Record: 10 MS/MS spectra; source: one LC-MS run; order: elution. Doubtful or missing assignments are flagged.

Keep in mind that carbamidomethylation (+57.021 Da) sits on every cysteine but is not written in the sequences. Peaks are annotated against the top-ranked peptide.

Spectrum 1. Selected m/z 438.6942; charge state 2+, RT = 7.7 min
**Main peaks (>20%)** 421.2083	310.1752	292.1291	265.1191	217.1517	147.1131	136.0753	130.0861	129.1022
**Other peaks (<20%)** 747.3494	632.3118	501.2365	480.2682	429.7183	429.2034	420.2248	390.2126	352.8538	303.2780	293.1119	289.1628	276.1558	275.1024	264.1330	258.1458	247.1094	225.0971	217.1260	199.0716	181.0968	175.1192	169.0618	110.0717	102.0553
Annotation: y1 at 175.12 | y2 at 289.16 | y3 at 390.21 | y5 at 632.31 | y6 at 747.35 | y4-NH3 at 501.24 | a1 at 102.06
Proposed peptides: {"EDNQTNR": 0.90}
Theoretical neutral mass: 875.3733 Da

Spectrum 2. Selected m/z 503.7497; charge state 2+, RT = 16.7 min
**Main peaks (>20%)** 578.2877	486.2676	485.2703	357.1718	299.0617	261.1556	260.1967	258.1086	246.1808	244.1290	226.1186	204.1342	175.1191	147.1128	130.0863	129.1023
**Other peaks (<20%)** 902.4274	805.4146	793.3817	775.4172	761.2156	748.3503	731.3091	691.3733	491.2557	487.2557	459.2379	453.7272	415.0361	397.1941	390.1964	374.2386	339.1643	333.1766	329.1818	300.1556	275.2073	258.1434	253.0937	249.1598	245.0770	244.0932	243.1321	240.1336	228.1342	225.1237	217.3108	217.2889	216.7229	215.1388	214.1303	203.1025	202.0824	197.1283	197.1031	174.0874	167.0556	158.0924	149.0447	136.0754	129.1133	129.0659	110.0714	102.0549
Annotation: y1 at 175.12 | y4 at 491.26 | y5 at 578.29 | y6 at 691.37 | y7 at 805.41 | b2 at 202.08 | y1-NH3 at 158.09 | a2 at 174.09 | imm(R) at 129.11
Proposed peptides: {"NSNLSQTSR": 0.90}
Theoretical neutral mass: 1005.4839 Da

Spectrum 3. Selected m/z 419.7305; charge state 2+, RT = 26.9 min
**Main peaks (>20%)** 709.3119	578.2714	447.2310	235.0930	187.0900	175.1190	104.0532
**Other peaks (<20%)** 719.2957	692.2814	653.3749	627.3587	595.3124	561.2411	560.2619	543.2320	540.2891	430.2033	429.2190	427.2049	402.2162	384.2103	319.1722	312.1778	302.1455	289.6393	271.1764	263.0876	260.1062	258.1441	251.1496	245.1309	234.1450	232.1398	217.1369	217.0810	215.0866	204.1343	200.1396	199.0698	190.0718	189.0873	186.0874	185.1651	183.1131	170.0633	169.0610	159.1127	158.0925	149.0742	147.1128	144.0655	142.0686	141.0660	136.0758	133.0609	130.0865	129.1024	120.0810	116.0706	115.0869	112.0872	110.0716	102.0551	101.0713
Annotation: y1 at 175.12 | y3 at 427.20 | y4 at 540.29 | y5 at 653.37 | y6(2+) at 384.21 | b2 at 186.09 | b2-NH3 at 169.06 | a2 at 158.09 | a3 at 271.18 | imm(H) at 110.07 | imm(R-NH3) at 112.09
Proposed peptides: {"ANLLHDR": 0.90}
Theoretical neutral mass: 837.4457 Da
Probably mixed in: MMMQSGR, charge 2, m/z 420.68; its peaks: y2 at 232.14 | b2 at 263.09 | y3 at 319.17 | y4 at 447.23 | y5 at 578.27 | y6 at 709.31

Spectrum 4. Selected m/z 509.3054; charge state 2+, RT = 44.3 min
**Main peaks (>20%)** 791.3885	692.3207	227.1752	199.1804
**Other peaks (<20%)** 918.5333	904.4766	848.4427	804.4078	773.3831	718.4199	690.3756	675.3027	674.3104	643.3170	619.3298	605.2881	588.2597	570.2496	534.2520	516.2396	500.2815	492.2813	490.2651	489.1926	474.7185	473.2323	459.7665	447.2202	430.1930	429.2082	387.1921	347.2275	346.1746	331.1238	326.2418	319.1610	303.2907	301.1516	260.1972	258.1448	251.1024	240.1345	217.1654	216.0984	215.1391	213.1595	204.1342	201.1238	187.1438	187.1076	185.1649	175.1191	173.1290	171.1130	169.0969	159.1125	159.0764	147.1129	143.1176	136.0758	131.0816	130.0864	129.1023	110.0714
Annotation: y1 at 175.12 | y6 at 718.42 | y8 at 918.53 | y8(2+) at 459.77 | b2 at 187.11 | b2-H2O at 169.10 | a2 at 159.11
Proposed peptides: {"VSISTLNKR": 0.55, "LTLSALVDGK picked at isotope +1": 0.05}
The evidence is split between these peptides.

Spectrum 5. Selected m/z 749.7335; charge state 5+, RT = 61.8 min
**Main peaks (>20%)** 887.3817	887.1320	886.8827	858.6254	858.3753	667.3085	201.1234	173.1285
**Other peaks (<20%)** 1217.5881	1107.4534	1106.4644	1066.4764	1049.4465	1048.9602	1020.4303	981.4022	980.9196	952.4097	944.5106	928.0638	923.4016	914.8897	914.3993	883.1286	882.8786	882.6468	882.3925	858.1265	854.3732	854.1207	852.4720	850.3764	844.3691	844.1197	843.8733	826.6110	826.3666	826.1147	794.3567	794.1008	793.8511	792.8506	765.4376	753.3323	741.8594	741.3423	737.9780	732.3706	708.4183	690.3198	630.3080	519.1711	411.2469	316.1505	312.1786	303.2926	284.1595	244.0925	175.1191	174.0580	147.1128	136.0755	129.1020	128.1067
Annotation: y1 at 175.12 | y7 at 690.32 | y12(2+) at 667.31 | y14(2+) at 753.33 | y18(2+) at 923.40 | y19(2+) at 980.92 | y20(2+) at 1049.45 | y21(2+) at 1106.46 | y21(3+) at 737.98 | y27(3+) at 928.06 | b2 at 201.12 | b3 at 316.15 | y18-H2O(2+) at 914.40 | y18-NH3(2+) at 914.89 | a2 at 173.13 | internal-DGA at 244.09
Proposed peptides: {"SLDGAEFSRPASVSENHDAGPDGDKRDEDGESGGQR": 0.90}
Theoretical neutral mass: 3743.6280 Da

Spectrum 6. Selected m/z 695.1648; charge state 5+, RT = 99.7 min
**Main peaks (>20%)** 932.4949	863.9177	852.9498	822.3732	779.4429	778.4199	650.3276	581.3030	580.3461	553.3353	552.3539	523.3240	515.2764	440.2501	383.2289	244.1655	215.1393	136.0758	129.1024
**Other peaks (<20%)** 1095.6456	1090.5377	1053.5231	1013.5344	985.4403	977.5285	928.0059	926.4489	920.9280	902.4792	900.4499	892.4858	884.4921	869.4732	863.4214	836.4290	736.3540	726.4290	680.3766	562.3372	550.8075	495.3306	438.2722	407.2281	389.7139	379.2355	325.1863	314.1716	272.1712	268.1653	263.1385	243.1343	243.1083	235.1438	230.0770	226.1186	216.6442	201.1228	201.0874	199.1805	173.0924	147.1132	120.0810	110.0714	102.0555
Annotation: y1 at 147.11 | y5 at 581.30 | y6 at 680.38 | y7 at 779.44 | y16(2+) at 852.95 | y17(2+) at 902.48 | b2 at 243.11 | y1-H2O at 129.10 | y2-NH3 at 201.12 | imm(E) at 102.06 | imm(H) at 110.07
Proposed peptides: {"NQGSMVSEPVKNQGLVVSGPVKDQDVVVPEHAK": 0.60}

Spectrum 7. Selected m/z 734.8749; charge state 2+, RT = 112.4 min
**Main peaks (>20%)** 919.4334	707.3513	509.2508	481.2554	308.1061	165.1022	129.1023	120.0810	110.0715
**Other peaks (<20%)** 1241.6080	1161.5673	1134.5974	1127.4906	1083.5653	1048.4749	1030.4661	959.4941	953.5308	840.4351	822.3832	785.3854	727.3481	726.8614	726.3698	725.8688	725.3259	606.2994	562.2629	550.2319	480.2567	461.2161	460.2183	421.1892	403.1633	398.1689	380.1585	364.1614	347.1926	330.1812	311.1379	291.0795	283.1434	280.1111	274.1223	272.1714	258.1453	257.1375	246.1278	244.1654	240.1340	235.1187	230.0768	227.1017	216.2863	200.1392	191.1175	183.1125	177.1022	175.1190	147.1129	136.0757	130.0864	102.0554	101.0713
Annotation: y1 at 147.11 | y3 at 347.19 | y10 at 1241.61 | y1-H2O at 129.10 | y1-NH3 at 130.09 | y2-H2O at 258.15 | a1 at 101.07 | a2 at 200.14 | prec-H2O(2+) at 725.87 | prec-NH3(2+) at 726.37 | imm(E) at 102.06 | imm(H) at 110.07
Proposed peptides: {"QVSELEHWIAEK": 0.90}
Theoretical neutral mass: 1467.7358 Da

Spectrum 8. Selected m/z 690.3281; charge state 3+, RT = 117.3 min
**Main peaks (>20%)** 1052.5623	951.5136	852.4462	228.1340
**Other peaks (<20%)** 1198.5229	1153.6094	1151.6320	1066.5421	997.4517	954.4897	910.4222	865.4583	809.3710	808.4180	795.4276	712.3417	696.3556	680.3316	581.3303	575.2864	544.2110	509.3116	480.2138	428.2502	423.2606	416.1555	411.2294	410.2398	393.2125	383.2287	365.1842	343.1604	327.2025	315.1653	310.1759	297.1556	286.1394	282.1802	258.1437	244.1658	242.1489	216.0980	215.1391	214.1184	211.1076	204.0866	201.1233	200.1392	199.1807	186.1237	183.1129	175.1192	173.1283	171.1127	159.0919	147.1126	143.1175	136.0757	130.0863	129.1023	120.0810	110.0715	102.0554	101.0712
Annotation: y1 at 147.11 | y3 at 365.18 | y4 at 480.21 | y5(2+) at 297.16 | y6 at 680.33 | y7 at 809.37 | y8 at 910.42 | y9 at 997.45 | y11 at 1198.52 | b3 at 286.14 | y1-H2O at 129.10 | y1-NH3 at 130.09 | y5-H2O at 575.29 | a3 at 258.14 | imm(Q) at 101.07 | imm(E) at 102.06
Proposed peptides: {"GDIISQSGLSNSTESLDSMK": 0.90}
Theoretical neutral mass: 2067.9630 Da

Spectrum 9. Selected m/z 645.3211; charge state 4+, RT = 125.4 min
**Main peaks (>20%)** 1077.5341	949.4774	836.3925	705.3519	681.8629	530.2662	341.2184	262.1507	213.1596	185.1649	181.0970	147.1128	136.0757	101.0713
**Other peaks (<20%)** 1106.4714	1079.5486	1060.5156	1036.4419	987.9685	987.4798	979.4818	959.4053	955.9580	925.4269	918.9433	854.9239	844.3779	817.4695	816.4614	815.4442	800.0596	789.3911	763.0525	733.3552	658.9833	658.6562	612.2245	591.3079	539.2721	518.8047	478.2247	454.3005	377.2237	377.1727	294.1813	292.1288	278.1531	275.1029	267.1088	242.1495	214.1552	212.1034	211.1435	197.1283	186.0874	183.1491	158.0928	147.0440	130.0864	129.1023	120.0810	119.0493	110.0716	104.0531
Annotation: y1 at 147.11 | y2 at 278.15 | y3 at 377.22 | y8(2+) at 518.80 | y11(2+) at 681.86 | y15(2+) at 918.94 | y16(2+) at 987.48 | y16(3+) at 658.66 | y19(3+) at 763.05 | b2 at 292.13 | y1-H2O at 129.10 | y1-NH3 at 130.09 | b2-NH3 at 275.10 | b8-NH3(2+) at 478.22 | imm(Q) at 101.07 | imm(M) at 104.05 | imm(H) at 110.07 | imm(Y) at 136.08
Proposed peptides: {"YQLSIHETEDPNDNRYLLVMK": 0.90}
Theoretical neutral mass: 2577.2533 Da

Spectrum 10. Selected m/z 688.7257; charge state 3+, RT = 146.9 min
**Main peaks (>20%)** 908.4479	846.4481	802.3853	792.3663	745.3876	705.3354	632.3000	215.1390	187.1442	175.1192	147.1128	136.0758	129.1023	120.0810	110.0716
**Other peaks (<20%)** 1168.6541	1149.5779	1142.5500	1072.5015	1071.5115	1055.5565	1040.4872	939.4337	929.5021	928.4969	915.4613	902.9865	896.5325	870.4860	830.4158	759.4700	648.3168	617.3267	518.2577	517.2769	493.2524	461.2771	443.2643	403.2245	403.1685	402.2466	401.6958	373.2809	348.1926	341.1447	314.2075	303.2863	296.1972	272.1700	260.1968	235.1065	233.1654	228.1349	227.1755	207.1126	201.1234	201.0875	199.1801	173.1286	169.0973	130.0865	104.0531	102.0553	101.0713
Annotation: y1 at 147.11 | y2 at 260.20 | y3 at 373.28 | y3(2+) at 187.14 | y7 at 759.47 | y8 at 896.53 | b8 at 870.49 | b10 at 1055.56 | b11 at 1168.65 | b16(2+) at 846.45 | b17(2+) at 902.99 | y1-H2O at 129.10 | y1-NH3 at 130.09 | a2 at 233.17 | imm(Q) at 101.07 | imm(H) at 110.07 | imm(F) at 120.08
Proposed peptides: {"LFRPVAADGQLHTLGDLLK": 0.90}
Theoretical neutral mass: 2063.1528 Da
Probably mixed in: TLTPAGDLQETFSGMDQVR, charge 3, m/z 689.33; its peaks: y1 at 175.12 | b2 at 215.14 | y3 at 402.25 | y4 at 517.28 | y5 at 648.32 | y6 at 705.34 | y7 at 792.37 | y8 at 939.43 | y9 at 1040.49

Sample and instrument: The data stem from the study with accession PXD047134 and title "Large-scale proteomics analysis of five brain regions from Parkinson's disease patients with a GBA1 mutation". Organism of origin: Homo sapiens. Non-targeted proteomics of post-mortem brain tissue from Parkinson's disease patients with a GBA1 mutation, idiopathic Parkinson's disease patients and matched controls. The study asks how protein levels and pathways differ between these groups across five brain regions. Experimental condition: material: brain tissue; clinical group: idiopathic Parkinson's disease. Digestion of the proteins employed trypsin. MS/MS on Q Exactive HF, fragmentation by HCD.